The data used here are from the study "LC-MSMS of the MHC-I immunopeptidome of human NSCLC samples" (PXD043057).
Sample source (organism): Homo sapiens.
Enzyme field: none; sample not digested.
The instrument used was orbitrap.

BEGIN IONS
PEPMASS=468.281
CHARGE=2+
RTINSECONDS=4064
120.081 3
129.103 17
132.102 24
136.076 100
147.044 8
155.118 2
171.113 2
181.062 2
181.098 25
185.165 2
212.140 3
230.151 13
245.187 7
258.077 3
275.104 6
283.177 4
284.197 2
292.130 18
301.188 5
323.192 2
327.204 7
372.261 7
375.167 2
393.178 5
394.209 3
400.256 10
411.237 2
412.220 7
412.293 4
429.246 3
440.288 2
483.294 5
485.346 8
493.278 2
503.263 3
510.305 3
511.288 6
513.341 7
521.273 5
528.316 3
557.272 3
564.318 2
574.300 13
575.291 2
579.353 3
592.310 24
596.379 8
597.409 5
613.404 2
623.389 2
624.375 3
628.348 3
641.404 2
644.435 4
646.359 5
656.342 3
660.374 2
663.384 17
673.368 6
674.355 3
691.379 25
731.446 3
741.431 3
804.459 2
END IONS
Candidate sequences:
#1 YQTKAVII (firm)
Modified residues: none
Chemical formula: C44H74N10O12
Intensity explained: 65%
Bond coverage: 6 of 7
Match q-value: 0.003
Species: Homo sapiens
Labelled peaks: y1 at 132.10 | imm(Y) at 136.08 | internal-AV at 171.11 | internal-TK-H2O at 212.14 | internal-TK at 230.15 | y2 at 245.19 | b2-NH3 at 275.10 | internal-TKA-H2O at 283.18 | internal-AVI at 284.20 | b2 at 292.13 | internal-TKA at 301.19 | b3-H2O at 375.17 | b3 at 393.18 | internal-TKAV at 400.26 | internal-KAVI at 412.29 | internal-QTKA at 429.25 | a4 at 493.28 | b4-H2O at 503.26 | b4 at 521.27 | a5 at 564.32 | b5-H2O at 574.30 | b5 at 592.31 | y6 at 644.44 | a6 at 663.38 | b6-H2O at 673.37 | b6-NH3 at 674.36 | b6 at 691.38 | b7 at 804.46